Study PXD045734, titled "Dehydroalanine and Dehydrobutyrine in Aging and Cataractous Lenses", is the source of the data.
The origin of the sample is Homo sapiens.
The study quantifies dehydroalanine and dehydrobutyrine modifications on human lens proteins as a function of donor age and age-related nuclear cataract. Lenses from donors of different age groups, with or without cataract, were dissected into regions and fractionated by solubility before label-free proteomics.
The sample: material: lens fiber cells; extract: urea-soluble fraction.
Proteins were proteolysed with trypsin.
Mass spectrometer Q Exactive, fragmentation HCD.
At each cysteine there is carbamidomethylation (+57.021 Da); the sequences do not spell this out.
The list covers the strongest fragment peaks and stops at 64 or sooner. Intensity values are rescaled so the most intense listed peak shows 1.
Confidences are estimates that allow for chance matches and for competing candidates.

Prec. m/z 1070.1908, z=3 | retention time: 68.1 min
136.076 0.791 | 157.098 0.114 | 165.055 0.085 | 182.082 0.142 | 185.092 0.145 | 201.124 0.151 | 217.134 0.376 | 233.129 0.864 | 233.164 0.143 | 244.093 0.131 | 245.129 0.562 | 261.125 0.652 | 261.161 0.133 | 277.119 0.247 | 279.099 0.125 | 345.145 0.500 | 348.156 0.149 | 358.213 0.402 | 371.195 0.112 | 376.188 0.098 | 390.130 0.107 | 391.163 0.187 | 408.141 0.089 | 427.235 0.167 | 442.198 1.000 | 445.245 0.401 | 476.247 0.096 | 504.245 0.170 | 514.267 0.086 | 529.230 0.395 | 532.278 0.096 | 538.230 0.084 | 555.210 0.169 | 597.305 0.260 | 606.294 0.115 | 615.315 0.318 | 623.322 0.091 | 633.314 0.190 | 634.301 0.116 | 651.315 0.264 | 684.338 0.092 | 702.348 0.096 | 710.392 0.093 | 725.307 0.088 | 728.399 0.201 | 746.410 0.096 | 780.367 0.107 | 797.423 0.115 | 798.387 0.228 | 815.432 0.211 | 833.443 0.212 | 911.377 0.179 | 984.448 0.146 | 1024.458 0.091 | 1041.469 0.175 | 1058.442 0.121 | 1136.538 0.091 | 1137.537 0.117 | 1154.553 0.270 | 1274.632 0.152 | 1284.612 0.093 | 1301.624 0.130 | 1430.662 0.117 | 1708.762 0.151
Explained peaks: y1 +Y at 182.082 | y2 +Y at 345.145 | y3 +P at 442.198 | y4 +S at 529.230 | y11 at 1274.632 | b2 +LF at 261.161 | b3 +D at 376.188 | b4 +Q at 504.245 | b5 +F at 651.315 | b6 +F at 798.387 | b8 +GE at 984.448 | b9 +G at 1041.469 | b10 +L at 1154.553 | b11 +F at 1301.624 | b12 +E at 1430.662 | b14 +YD at 1708.762 | b6-H2O at 780.367 | b10-H2O at 1136.538 | b10-NH3 at 1137.537 | a2 at 233.164 | a5 at 623.322 | SP-CO internal at 157.098 | SP internal at 185.092 | LS internal at 201.124 | PF-CO internal at 217.134 | PY-CO internal at 233.129 | DQ internal at 244.093 | PF internal at 245.129 | PY internal at 261.125 | FE internal at 277.119 | YD internal at 279.099 | SPY internal at 348.156 | LPF internal at 358.213 | EYD-H2O internal at 390.130 | FDQ internal at 391.163 | EYD internal at 408.141 | PFLS internal at 445.245 | PFLSS internal at 532.278 | FDQF internal at 538.230 | FEYD internal at 555.210 | imm Y at 136.076
Hits:
* LFDQFFGEGLFEYDLLPFLSSTISPYY	0.99
Modified residues: none
Chemical formula: C158H214N28O44
Calculated mass: 3207.5369 Da
Cleavages seen: 16 of 26
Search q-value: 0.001
Protein match: Alpha-crystallin A chain (CRYAA, P02489)
Species: Homo sapiens
Specificity: one end was not made by the enzyme